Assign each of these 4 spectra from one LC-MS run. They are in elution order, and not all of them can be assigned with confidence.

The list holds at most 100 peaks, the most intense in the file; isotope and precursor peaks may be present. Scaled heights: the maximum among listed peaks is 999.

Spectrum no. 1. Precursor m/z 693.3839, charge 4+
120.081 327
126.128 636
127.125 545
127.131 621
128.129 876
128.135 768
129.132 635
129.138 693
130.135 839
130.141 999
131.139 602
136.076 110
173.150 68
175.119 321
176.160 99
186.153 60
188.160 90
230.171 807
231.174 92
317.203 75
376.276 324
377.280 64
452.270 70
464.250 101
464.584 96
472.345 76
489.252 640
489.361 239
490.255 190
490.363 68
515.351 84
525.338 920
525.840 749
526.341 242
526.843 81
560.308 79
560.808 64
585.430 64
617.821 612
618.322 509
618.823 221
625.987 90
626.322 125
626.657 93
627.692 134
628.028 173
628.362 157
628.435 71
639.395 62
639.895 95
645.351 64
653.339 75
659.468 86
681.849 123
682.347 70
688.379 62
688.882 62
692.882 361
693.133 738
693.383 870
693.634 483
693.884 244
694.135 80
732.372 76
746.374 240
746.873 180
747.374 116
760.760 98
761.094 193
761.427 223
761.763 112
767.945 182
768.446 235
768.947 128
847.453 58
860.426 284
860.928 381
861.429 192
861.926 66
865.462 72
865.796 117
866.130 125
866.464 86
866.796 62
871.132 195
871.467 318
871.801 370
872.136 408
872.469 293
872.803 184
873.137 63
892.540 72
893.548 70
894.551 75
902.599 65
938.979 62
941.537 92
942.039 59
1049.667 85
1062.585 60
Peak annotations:
376.276	y1 +K(+229.16)
489.361	y2 +L
659.468	y4 +GL
1062.585	y16 2+
645.351	b4
464.250	b9 3+
625.987	b14 3+
688.379	precursor-H2O 4+
692.882	precursor 4+
120.081	F immonium
230.171	intact tag
126.128	reporter
127.125	reporter
127.131	reporter
128.129	reporter
128.135	reporter
129.132	reporter
129.138	reporter
130.135	reporter
130.141	reporter
131.139	reporter
231.174	intact tag M+1
377.280	y1 M+1
464.584	b9 3+ M+1
490.363	y2 M+1
626.322	b14 3+ M+1
626.657	b14 3+ M+2
693.133	precursor 4+ M+1
693.383	precursor 4+ M+2
693.634	precursor 4+ M+3
Hits:
  (+229.16)-RSGDGK(+229.16)SEDAGELDFSGLLK(+229.16) as its M+2 isotope	moderate

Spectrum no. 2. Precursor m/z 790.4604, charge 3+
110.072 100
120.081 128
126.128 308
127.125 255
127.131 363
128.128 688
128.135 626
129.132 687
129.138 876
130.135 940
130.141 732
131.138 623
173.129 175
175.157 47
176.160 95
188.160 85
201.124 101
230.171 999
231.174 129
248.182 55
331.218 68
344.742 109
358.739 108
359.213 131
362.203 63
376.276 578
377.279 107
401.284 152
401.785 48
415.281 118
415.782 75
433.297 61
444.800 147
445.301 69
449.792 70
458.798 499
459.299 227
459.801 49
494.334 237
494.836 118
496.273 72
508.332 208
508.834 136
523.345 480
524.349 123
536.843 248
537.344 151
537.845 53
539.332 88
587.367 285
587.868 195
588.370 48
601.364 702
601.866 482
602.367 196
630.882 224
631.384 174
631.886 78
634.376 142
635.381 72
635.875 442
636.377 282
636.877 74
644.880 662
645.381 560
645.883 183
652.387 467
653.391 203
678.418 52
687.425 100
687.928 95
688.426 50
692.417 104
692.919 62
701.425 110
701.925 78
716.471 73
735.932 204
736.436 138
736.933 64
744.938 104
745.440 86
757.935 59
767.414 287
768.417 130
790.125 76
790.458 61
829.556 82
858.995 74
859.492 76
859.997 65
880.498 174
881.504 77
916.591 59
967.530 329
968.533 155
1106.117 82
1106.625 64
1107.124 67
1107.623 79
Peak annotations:
376.276	y1 +K(+229.16)
523.345	y2 +F
652.387	y3 +E
767.414	y4 +D
880.498	y5 +L
967.530	y6 +S
359.213	b1 +(+229.16)-E
716.471	b2 +K(+229.16)
358.739	b2 2+
829.556	b3 +L
415.281	b3 2+
916.591	b4 +S
458.798	b4 2+
508.332	b5 2+ +V
536.843	b6 2+ +G
601.364	b7 2+ +E
644.880	b8 2+ +S
701.425	b9 2+ +I
744.938	b10 2+ +S
858.995	b12 2+ +LD
634.376	y3-H2O
449.792	b4-H2O 2+
635.875	b8-H2O 2+
692.417	b9-H2O 2+
735.932	b10-H2O 2+
331.218	a1
790.125	precursor 3+
173.129	int LS-CO
201.124	int LS
120.081	F immonium
230.171	intact tag
126.128	reporter
127.125	reporter
127.131	reporter
128.128	reporter
128.135	reporter
129.132	reporter
129.138	reporter
130.135	reporter
130.141	reporter
131.138	reporter
231.174	intact tag M+1
377.279	y1 M+1
415.782	b3 2+ M+1
459.299	b4 2+ M+1
459.801	b4 2+ M+2
508.834	b5 2+ M+1
524.349	y2 M+1
537.344	b6 2+ M+1
537.845	b6 2+ M+2
601.866	b7 2+ M+1
602.367	b7 2+ M+2
635.381	y3-H2O M+1
636.377	b8-H2O 2+ M+1
636.877	b8-H2O 2+ M+2
645.381	b8 2+ M+1
645.883	b8 2+ M+2
653.391	y3 M+1
692.919	b9-H2O 2+ M+1
701.925	b9 2+ M+1
736.436	b10-H2O 2+ M+1
736.933	b10-H2O 2+ M+2
745.440	b10 2+ M+1
768.417	y4 M+1
790.458	precursor 3+ M+1
859.492	b12 2+ M+1
859.997	b12 2+ M+2
881.504	y5 M+1
968.533	y6 M+1
Hits:
  (+229.16)-EK(+229.16)LSVGESISLDEFK(+229.16) as its M+1 isotope	very high
Protein: Calcium uptake protein 2, mitochondrial (Micu2, Q8CD10) | Residues the ladder does not order: none

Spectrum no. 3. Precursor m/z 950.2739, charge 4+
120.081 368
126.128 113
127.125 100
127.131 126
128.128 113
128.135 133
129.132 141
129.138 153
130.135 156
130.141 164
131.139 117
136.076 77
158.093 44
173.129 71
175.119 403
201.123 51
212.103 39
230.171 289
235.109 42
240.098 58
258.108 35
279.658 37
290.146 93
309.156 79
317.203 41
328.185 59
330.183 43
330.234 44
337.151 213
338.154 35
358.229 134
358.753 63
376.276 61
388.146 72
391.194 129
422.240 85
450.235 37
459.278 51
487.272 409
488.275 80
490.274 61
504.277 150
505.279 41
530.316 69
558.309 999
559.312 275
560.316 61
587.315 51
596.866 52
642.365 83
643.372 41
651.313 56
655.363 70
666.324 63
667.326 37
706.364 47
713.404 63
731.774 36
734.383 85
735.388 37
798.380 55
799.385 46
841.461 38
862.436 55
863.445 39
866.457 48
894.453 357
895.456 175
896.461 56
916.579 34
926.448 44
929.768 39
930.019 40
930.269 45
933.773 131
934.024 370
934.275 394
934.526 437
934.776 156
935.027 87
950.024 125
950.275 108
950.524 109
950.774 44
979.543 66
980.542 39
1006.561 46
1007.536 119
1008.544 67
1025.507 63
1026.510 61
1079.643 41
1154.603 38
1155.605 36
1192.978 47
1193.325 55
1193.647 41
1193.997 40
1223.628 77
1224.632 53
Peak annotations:
175.119	y1 +R
358.753	y4 2+ +AIK(+229.16)
916.579	y6 +AE
1079.643	y7 +Y
596.866	y8 2+ +L
317.203	b1 +(+229.16)-S
706.364	b4 +M(+15.99)LE
158.093	y1-NH3
642.365	b4-CH4SO
713.404	b5-CH4SO
841.461	b6-CH4SO
933.773	precursor-CH4SO 4+
136.076	Y immonium
230.171	intact tag
126.128	reporter
127.125	reporter
127.131	reporter
128.128	reporter
128.135	reporter
129.132	reporter
129.138	reporter
130.135	reporter
130.141	reporter
131.139	reporter
643.372	b4-CH4SO M+1
934.024	precursor-CH4SO 4+ M+1
934.275	precursor-CH4SO 4+ M+2
934.526	precursor-CH4SO 4+ M+3
Hits:
  (+229.16)-SM(+15.99)LEAQQEALEELK(+229.16)LESAELYAEAIK(+229.16)R as its M+2 isotope	high
Protein: Large ribosomal subunit protein mL40 (Mrpl40, Q9Z2Q5) | Residues the ladder does not order: M2-E4, A5-E19, A22-E23, A24-K26

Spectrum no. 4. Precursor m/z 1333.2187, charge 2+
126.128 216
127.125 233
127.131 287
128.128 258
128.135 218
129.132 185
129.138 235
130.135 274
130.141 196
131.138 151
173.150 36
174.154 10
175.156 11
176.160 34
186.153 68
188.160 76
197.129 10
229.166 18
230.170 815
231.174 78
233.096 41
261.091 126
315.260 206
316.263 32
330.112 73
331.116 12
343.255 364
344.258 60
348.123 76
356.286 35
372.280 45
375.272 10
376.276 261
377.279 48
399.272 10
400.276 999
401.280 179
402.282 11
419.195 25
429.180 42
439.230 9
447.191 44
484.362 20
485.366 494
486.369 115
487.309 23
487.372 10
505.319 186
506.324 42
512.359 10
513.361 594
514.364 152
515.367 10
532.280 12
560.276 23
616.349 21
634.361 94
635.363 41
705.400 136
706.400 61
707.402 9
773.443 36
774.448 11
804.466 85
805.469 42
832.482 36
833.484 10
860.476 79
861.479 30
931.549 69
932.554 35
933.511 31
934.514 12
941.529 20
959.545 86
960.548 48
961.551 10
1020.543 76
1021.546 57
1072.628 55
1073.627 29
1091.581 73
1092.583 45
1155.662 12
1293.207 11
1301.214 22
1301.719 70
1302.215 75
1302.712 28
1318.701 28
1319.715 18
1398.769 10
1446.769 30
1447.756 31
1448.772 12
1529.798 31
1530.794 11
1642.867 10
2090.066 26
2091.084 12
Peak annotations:
376.276	y1 +K(+229.16)
505.319	y2 +E
634.361	y3 +E
705.400	y4 +A
804.466	y5 +V
933.511	y6 +E
1020.543	y7 +S
1091.581	y8 +A
1318.701	y10 +NI
1446.769	y12 +GA
343.255	b1 +(+229.16)-L
400.276	b2 +G
513.361	b3 +I
773.443	b5 +PM(+31.99)
860.476	b6 +S
959.545	b7 +V
1072.628	b8 +L
487.309	y2-H2O
616.349	y3-H2O
1529.798	y13-CH4SO
941.529	b7-H2O
1155.662	b9-CH4SO
315.260	a1
372.280	a2
485.366	a3
832.482	a6
931.549	a7
1301.214	precursor-CH4SO 2+
233.096	int PM(+31.99)-CO
261.091	int PM(+31.99)
330.112	int PM(+31.99)S-H2O
348.123	int PM(+31.99)S
447.191	int PM(+31.99)SV
560.276	int PM(+31.99)SVL
230.170	intact tag
126.128	reporter
127.125	reporter
127.131	reporter
128.128	reporter
128.135	reporter
129.132	reporter
129.138	reporter
130.135	reporter
130.141	reporter
131.138	reporter
231.174	intact tag M+1
316.263	a1 M+1
331.116	int PM(+31.99)S-H2O M+1
344.258	b1 M+1
377.279	y1 M+1
401.280	b2 M+1
402.282	b2 M+2
486.369	a3 M+1
487.372	a3 M+2
506.324	y2 M+1
514.364	b3 M+1
515.367	b3 M+2
635.363	y3 M+1
706.400	y4 M+1
707.402	y4 M+2
774.448	b5 M+1
805.469	y5 M+1
833.484	a6 M+1
861.479	b6 M+1
932.554	a7 M+1
934.514	y6 M+1
960.548	b7 M+1
961.551	b7 M+2
1021.546	y7 M+1
1073.627	b8 M+1
1092.583	y8 M+1
1319.715	y10 M+1
1530.794	y13-CH4SO M+1
Hits:
  (+229.16)-LGIPM(+31.99)SVLM(+15.99)GANIASEVAEEK(+229.16)	high
Protein: Glycerol-3-phosphate dehydrogenase [NAD(+)], cytoplasmic (Gpd1, P13707) | Residues the ladder does not order: P4-M5, G10-A11, N12-I13

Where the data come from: Organism(s): Mus musculus. Sample conditions: strain: C57BL/6 background; material: tibialis anterior muscle; health: mixed: healthy and Duchenne muscular dystrophy models; time: 80 weeks of age; multiplexed genotypes: wild type, mdx, mdx52 (3 mice each); fraction: IEF fraction 44. Digestion enzyme: trypsin. Fragment spectra were generated by HCD and measured on Q Exactive.